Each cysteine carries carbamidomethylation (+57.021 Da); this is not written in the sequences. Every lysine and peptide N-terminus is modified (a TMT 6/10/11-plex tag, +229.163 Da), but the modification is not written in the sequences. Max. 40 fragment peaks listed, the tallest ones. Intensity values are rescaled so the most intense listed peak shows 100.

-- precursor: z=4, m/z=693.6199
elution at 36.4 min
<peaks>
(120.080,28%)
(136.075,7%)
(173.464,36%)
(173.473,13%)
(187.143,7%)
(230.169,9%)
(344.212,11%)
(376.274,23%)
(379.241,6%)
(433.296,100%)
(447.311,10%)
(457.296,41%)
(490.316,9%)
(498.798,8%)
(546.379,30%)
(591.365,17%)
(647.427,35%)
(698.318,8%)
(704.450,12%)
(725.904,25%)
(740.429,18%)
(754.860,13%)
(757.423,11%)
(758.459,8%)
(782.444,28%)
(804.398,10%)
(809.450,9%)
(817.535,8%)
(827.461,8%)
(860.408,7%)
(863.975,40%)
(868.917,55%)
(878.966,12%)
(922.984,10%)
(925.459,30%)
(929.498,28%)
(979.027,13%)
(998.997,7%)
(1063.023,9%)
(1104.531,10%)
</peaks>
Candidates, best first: {"NLPWSTSNEDLVELFQTIGK with a sodium ion in place of a proton (+21.982 Da) (unlocalised)": "90%"}
Taxon: Chaetomium thermophilum | Observed mass: 2770.450 Da
Assignments:
<peaks>
(120.080,28%) <imm. F>
(136.075,7%) <unknown>
(173.464,36%) <unknown>
(173.473,13%) <unknown>
(187.143,7%) <unknown>
(230.169,9%) <cleaved tag>
(344.212,11%) <b1>
(376.274,23%) <y1>
(379.241,6%) <y5-H2O++>
(433.296,100%) <y2>
(447.311,10%) <unknown>
(457.296,41%) <b2>
(490.316,9%) <unknown>
(498.798,8%) <unknown>
(546.379,30%) <y3>
(591.365,17%) <unknown>
(647.427,35%) <y4>
(698.318,8%) <unknown>
(704.450,12%) <unknown>
(725.904,25%) <unknown>
(740.429,18%) <b4>
(754.860,13%) <unknown>
(757.423,11%) <y11++>
(758.459,8%) <y5-NH3>
(782.444,28%) <unknown>
(804.398,10%) <unknown>
(809.450,9%) <b5-H2O>
(817.535,8%) <unknown>
(827.461,8%) <b5>
(860.408,7%) <unknown>
(863.975,40%) <unknown>
(868.917,55%) <unknown>
(878.966,12%) <y13++>
(922.984,10%) <unknown>
(925.459,30%) <unknown>
(929.498,28%) <unknown>
(979.027,13%) <unknown>
(998.997,7%) <unknown>
(1063.023,9%) <unknown>
(1104.531,10%) <unknown>
</peaks>

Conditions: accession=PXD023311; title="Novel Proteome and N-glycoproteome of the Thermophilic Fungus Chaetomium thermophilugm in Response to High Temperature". The sample was sourced from Thermochaetoides thermophila. Conditions of this sample: strain: CGMCC 3.17990; material: mycelium; medium: CCM medium; time: 3 days growth; temperature: 30, 50 and 55 °C mixed in one TMT set; fraction: 12. Peptides were produced with trypsin as the protease. For these measurements the instrument was Q Exactive Plus and fragmentation was done by HCD.